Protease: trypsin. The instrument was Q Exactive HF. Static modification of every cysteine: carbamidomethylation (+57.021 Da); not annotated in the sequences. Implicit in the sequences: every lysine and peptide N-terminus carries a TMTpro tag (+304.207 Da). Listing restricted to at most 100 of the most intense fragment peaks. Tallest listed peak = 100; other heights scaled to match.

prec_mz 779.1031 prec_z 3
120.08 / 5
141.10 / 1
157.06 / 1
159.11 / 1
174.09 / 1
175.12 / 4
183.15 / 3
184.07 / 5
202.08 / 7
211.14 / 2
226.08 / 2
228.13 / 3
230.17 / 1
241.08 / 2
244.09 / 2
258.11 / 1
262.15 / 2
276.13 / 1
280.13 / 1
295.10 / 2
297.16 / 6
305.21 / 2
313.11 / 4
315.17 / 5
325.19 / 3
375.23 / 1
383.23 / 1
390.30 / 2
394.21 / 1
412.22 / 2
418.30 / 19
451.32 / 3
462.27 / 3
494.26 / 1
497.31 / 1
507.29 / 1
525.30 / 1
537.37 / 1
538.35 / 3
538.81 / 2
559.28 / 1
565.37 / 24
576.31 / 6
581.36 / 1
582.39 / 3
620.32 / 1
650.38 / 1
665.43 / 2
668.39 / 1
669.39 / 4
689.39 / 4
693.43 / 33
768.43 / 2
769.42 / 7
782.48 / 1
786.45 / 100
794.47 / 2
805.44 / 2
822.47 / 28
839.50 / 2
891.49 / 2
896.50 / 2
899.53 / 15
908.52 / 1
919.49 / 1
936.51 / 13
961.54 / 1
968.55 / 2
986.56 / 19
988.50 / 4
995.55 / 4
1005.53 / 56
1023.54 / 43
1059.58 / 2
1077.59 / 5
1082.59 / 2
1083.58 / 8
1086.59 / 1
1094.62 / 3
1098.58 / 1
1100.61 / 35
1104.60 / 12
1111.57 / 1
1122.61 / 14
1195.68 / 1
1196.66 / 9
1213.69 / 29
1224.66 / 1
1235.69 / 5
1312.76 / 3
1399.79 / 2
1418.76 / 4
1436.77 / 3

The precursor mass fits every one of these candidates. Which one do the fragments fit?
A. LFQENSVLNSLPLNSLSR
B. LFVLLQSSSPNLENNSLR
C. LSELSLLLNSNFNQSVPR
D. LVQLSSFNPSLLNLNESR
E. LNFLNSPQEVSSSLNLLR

Option A: LFQENSVLNSLPLNSLSR.

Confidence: 99%
Interpreted peaks:
* 120.08 = F immonium
* 174.09 = NS-CO internal
* 175.12 = y1
* 183.15 = LP-CO internal
* 184.07 = NS-H2O internal
* 202.08 = NS internal
* 211.14 = LP internal
* 226.08 = EN-H2O internal
* 228.13 = LN internal
* 244.09 = EN internal
* 258.11 = QE internal
* 262.15 = y2
* 276.13 = FQ internal
* 297.16 = LNS-H2O internal
* 305.21 = cleaved tag
* 315.17 = LNS internal
* 325.19 = PLN internal
* 375.23 = y3
* 390.30 = a1
* 412.22 = NSLP internal
* 418.30 = b1
* 462.27 = y4
* 525.30 = PLNSL internal
* 537.37 = a2
* 559.28 = y5-NH3
* 565.37 = b2
* 576.31 = y5
* 665.43 = a3
* 689.39 = y6
* 693.43 = b3
* 768.43 = y7-H2O
* 769.42 = y7-NH3
* 786.45 = y7
* 794.47 = a4
* 805.44 = b4-NH3
* 822.47 = b4
* 899.53 = y8
* 908.52 = a5
* 919.49 = b5-NH3
* 936.51 = b5
* 968.55 = y9-H2O
* 986.56 = y9
* 995.55 = a6
* 1005.53 = b6-H2O
* 1023.54 = b6
* 1082.59 = y10-H2O
* 1083.58 = y10-NH3
* 1094.62 = a7
* 1100.61 = y10
* 1104.60 = b7-H2O
* 1122.61 = b7
* 1195.68 = y11-H2O
* 1196.66 = y11-NH3
* 1213.69 = y11
* 1235.69 = b8
* 1312.76 = y12
* 1399.79 = y13
* 1418.76 = b10-H2O
* 1436.77 = b10